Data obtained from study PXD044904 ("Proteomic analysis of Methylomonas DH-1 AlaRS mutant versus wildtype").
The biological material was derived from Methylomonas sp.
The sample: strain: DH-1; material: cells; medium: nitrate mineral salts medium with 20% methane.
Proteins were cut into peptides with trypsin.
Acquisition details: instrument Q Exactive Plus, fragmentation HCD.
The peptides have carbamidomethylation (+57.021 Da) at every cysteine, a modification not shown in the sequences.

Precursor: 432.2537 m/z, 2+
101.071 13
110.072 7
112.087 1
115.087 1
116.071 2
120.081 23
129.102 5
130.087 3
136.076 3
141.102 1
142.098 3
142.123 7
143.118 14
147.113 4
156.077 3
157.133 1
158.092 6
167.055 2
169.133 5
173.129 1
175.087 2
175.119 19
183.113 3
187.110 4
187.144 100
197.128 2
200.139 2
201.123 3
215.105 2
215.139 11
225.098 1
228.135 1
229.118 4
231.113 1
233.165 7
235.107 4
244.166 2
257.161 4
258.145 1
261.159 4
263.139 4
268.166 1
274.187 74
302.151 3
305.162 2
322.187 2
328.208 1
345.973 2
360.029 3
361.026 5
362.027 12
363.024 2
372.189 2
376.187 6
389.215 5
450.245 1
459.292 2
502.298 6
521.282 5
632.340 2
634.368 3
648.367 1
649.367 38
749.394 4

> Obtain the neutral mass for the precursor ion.
862.493 Da, obtained as 2 × (m/z − 1.00728).

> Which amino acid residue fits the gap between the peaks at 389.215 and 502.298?
Here the gap is 113.083, a match for leucine or isoleucine (L/I) with its residue mass of 113.084.

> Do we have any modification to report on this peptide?
No, none to report.

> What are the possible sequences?
#1 TIFLDVR - 0.99

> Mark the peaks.
- imm R-NH3, 112.087
- imm F, 120.081
- y1-NH3, 158.092
- y1, 175.119
- a2, 187.144
- b2-H2O, 197.128
- internal-LD-CO, 201.123
- b2, 215.139
- internal-LD, 229.118
- internal-IF-CO, 233.165
- y2-NH3, 257.161
- internal-IF, 261.159
- y2, 274.187
- y3-NH3, 372.189
- internal-FLD, 376.187
- y3, 389.215
- y4, 502.298
- y5-NH3, 632.340
- y5, 649.367

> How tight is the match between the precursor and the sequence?
Theoretical m/z 432.2529; mass error +1.8 ppm.

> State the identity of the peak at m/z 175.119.
The peak at m/z 175.119 belongs to y1, i.e. the last residue (R), charge 1+.

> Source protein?
Conjugal transfer protein TraT (A1356_00440, A0AA91DDB4, Methylomonas koyamae), residues 49 to 55 (other genes whose proteins hold it: 1).